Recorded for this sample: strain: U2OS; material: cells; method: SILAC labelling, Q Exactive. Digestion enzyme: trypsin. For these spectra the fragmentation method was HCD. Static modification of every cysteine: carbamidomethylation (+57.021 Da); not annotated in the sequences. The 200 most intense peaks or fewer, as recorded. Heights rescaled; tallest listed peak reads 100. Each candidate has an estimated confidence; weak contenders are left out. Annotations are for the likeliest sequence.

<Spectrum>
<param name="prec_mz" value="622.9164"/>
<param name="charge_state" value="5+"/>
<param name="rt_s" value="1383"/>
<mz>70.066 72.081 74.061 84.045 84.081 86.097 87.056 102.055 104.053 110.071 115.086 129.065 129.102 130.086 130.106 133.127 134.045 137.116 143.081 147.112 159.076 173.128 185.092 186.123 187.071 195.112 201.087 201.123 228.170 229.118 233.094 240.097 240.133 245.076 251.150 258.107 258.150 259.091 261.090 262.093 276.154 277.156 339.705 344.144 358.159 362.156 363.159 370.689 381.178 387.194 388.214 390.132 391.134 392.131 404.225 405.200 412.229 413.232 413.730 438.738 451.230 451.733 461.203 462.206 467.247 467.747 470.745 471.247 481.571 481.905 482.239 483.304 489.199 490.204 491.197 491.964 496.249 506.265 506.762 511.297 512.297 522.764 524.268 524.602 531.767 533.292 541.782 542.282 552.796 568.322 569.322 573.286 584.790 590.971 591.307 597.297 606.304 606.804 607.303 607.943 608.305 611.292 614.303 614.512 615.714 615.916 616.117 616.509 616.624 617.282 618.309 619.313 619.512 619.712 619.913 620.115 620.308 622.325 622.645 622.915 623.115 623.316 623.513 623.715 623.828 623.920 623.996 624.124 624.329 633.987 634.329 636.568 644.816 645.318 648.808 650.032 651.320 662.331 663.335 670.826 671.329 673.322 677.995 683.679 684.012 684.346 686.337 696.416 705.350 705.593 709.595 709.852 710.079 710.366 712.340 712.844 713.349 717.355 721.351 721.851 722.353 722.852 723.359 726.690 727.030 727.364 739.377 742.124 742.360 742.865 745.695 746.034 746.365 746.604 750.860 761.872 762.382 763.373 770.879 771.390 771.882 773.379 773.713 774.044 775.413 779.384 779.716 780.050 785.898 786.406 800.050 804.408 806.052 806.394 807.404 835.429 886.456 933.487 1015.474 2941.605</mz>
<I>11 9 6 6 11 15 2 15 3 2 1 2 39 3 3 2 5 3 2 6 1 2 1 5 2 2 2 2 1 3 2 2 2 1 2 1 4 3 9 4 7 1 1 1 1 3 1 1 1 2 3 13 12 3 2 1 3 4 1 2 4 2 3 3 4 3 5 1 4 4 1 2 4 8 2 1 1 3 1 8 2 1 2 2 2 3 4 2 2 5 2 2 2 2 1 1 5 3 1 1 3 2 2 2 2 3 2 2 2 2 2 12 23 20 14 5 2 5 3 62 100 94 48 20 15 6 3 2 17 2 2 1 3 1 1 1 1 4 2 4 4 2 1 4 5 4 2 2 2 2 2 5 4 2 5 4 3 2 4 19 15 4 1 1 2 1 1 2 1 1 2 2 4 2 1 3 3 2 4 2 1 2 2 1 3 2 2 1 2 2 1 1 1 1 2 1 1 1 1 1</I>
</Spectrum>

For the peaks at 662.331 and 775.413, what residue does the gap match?
The gap comes to 113.082. The residue that fits is leucine or isoleucine (L/I), residue mass 113.084.

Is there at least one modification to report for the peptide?
No modification to report.

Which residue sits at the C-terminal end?
Lysine, symbol K.

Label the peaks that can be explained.
147.112: y1; 74.061: y1^2; 276.154: y2; 405.200: y3; 533.292: y4; 662.331: y5; 775.413: y6; 388.214: y6^2; 438.738: y7^2; 933.487: y8; 467.247: y8^2; 531.767: y9^2; 644.816: y11^2; 673.322: y12^2; 721.851: y13^2; 481.571: y13^3; 785.898: y14^2; 524.268: y14^3; 835.429: y15^2; 590.971: y16^3; 633.987: y17^3; 412.229: b4; 511.297: b5; 568.322: b6; 696.416: b7; 413.232: b8^2; 470.745: b9^2; 506.265: b10^2; 541.782: b11^2; 606.304: b12^2; 670.826: b13^2; 721.351: b14^2; 770.879: b15^2; 683.679: b20^3; 726.690: b21^3; 745.695: b22^3; 779.384: b23^3; 129.102: y1-18; 130.086: y1-17; 522.764: y9-18^2; 339.705: b7-18^2; 404.225: b8-18^2; 597.297: b12-18^2; 712.340: b14-18^2; 761.872: b15-18^2; 483.304: a5; 619.313: parent-18^5; 619.512: parent-17^5; 622.915: parent^5; 115.086: int(AA-28); 143.081: int(AA); 159.076: int(GT); 173.128: int(TV-28); 186.123: int(GK); 187.071: int(DA); 201.087: int(AE); 201.123: int(TV); 228.170: int(VK); 245.076: int(ED); 258.107: int(DAA); 259.091: int(EE); 381.178: int(PGPE); 70.066: imm. P; 72.081: imm. V; 84.045: imm. E-18; 84.081: imm. K-17; 86.097: imm. L/I; 102.055: imm. E; 130.106: y1-18 isotope; 277.156: y2 isotope; 413.730: b8^2 isotope; 467.747: y8^2 isotope; 471.247: b9^2 isotope; 481.905: y13^3 isotope; 482.239: y13^3 2nd isotope; 506.762: b10^2 isotope; 512.297: b5 isotope; 524.602: y14^3 isotope; 542.282: b11^2 isotope; 569.322: b6 isotope; 591.307: y16^3 isotope; 606.804: b12^2 isotope; 607.303: b12^2 2nd isotope; 619.712: parent-17^5 isotope; 619.913: parent-17^5 2nd isotope; 620.115: parent-17^5 3rd isotope; 623.115: parent^5 isotope; 623.316: parent^5 2nd isotope; 623.513: parent^5 3rd isotope; 645.318: y11^2 isotope; 663.335: y5 isotope; 671.329: b13^2 isotope; 684.012: b20^3 isotope; 684.346: b20^3 2nd isotope; 712.844: b14-18^2 isotope; 713.349: b14-18^2 2nd isotope; 722.353: y13^2 isotope; 722.852: y13^2 2nd isotope; 723.359: y13^2 3rd isotope; 727.030: b21^3 isotope; 727.364: b21^3 2nd isotope; 746.034: b22^3 isotope; 746.365: b22^3 2nd isotope; 779.716: b23^3 isotope; 780.050: b23^3 2nd isotope; 786.406: y14^2 isotope

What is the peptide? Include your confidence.
RTPGVGKEDAAEETVKPGPEEGTLEKEEK
Certainty: firm, 99%

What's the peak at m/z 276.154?
You are looking at y2 at m/z 276.154, which corresponds to the last 2 residues (EK), charge 1+.

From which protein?
Microtubule-associated protein 1A (MAP1A, P78559), residues 1035 to 1063.